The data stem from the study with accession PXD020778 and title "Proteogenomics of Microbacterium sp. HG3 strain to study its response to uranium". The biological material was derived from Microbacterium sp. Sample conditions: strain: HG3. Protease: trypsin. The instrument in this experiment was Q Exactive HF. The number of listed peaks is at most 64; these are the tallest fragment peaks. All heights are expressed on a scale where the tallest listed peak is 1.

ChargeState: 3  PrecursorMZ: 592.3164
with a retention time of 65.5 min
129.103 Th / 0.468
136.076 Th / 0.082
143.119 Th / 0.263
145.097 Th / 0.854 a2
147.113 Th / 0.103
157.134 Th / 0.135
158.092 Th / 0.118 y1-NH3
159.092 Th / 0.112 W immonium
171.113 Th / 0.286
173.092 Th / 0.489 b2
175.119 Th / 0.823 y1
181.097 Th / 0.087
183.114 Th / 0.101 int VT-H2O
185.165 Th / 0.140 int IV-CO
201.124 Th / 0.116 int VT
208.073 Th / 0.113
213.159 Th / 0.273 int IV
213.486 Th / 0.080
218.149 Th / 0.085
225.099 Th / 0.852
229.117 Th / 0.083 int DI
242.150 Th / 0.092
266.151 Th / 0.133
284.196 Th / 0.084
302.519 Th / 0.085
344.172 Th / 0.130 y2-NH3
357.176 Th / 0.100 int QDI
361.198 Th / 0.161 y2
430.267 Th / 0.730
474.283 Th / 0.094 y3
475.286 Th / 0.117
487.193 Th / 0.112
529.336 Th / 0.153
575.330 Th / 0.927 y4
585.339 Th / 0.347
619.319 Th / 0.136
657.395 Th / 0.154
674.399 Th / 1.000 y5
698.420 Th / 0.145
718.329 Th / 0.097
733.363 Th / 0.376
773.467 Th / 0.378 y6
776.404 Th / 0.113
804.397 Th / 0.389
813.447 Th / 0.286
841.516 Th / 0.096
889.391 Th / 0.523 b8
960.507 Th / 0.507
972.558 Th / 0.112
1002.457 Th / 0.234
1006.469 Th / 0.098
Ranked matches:
1. TATDKEQDIVVTLWR [80%]
2. TATDKQEDIVVTLWR [5%]